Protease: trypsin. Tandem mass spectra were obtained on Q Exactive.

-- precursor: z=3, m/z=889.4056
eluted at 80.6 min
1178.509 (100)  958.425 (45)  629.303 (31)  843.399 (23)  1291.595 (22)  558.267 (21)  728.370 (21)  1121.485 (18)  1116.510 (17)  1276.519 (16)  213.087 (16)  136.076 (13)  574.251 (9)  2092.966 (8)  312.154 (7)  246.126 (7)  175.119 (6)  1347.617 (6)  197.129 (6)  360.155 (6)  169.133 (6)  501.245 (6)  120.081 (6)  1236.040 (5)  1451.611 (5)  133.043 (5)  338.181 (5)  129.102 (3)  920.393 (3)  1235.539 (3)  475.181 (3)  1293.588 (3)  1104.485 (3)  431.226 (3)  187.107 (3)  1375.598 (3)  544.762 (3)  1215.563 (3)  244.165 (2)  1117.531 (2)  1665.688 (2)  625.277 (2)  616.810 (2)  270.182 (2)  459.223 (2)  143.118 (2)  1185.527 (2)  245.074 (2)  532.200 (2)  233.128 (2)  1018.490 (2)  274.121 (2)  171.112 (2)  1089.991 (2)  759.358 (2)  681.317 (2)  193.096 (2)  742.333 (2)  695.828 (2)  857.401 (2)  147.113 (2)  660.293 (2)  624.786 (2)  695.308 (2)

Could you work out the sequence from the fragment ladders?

From precursor m/z 889.4056 and charge 3+, the neutral mass comes to 2665.195 Da.

y ladder, read from the C-terminal end, beginning with water plus a proton (19.018):
y1 175.119: +156.101 = R
y2 338.181: +163.062 = Y
y3 501.245: +163.064 = Y
y4 558.267: +57.022 = G
y5 629.303: +71.036 = A
y6 728.370: +99.067 = V
y7 843.399: +115.029 = D
y8 958.425: +115.026 = D
y9 1121.485: +163.060 = Y
y10 1178.509: +57.024 = G
y11 1291.595: +113.086 = L/I
y12 1451.611: +160.016 = C(+57.02)
y 2092.966: +641.355 = an unassigned stretch
From the end of the y ladder to the whole peptide (MH+): 573.24 = an unassigned stretch

Take a proton (1.007) as the start and read the b series from the N-terminus:
b2 197.129: +196.122 = a gap that could be P + V
b3 312.154: +115.025 = D
b4 459.223: +147.069 = F
b5 574.251: +115.028 = tentatively D
b7 759.358: +185.107 = a gap that could be G + K
b 1116.510: +357.152 = an unassigned stretch

From b 1116.510, y 1451.611 and the neutral mass: 99.09 = V

These singly charged ions give only part of the sequence: [gap 196.122]DF[gap 115.028][gap 185.107][gap 357.152]VC(cam)LGYDDVAGYYR. Read L as L or I.

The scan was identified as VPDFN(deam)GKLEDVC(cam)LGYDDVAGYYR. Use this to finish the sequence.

VP accounts for the 196.122 gap (calc. 196.121).
N(deam) accounts for the 115.028 gap (calc. 115.027).
GK accounts for the 185.107 gap (calc. 185.116).
LED accounts for the 357.152 gap (calc. 357.154).
The peptide's calculated mass is 2665.201 Da.

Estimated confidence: confident
Peak labels:
- 1178.51: y10
- 958.43: y8
- 629.30: y5
- 843.40: y7
- 1291.60: y11
- 558.27: y4
- 728.37: y6
- 1121.49: y9
- 1116.51: b10
- 213.09: int PD
- 136.08: immonium Y
- 574.25: b5
- 2092.97: y18
- 312.15: b3
- 246.13: int C(cam)L-CO
- 175.12: y1
- 197.13: b2
- 360.16: int PDF
- 169.13: a2
- 501.25: y3
- 120.08: immonium F
- 1236.04: y21++ iso1
- 1451.61: y12
- 133.04: immonium C(cam)
- 338.18: y2
- 1235.54: y21++
- 475.18: int PDFN(deam)
- 1104.49: y19++
- 431.23: a4
- 459.22: b4
- 143.12: int LG-CO
- 245.07: int ED
- 532.20: int PDFN(deam)G
- 274.12: int C(cam)L
- 171.11: int LG
- 759.36: b7
- 742.33: b7-NH3
- 660.29: int PDFN(deam)GK